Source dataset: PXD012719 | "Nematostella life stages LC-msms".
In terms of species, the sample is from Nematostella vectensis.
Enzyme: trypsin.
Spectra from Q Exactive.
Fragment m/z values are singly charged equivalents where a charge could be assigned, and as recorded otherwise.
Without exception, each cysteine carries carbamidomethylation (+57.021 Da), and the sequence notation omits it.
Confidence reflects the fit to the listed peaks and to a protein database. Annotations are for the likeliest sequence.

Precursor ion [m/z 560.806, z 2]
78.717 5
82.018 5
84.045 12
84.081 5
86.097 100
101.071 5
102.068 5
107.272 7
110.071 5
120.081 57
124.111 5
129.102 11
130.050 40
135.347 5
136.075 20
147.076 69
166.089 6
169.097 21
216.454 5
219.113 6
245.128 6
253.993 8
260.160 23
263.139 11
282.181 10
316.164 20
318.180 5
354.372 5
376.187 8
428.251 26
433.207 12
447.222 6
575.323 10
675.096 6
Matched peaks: {"imm(Q-17)": 84.045, "imm(L/I)": 86.097, "imm(Q)": 101.071, "imm(F)": 120.081, "y1-17": 130.050, "y1": 147.076, "internal PA": 169.097, "internal FA": 219.113, "internal FP": 245.128, "y2": 260.160, "internal PAL": 282.181, "internal FPA": 316.164, "internal FAV": 318.180, "b3": 376.187, "y4": 428.251, "internal DFAV": 433.207, "b4": 447.222, "y5": 575.323}
Interpretation: IDFAVFPALQ
Estimated confidence: 0.99
Theoretical neutral mass: 1119.5964 Da; Bonds covered: 6 of 9; Organism: Nematostella vectensis; Observed mass: 1119.597 Da; Order taken from the database: I1-F3, P7-A8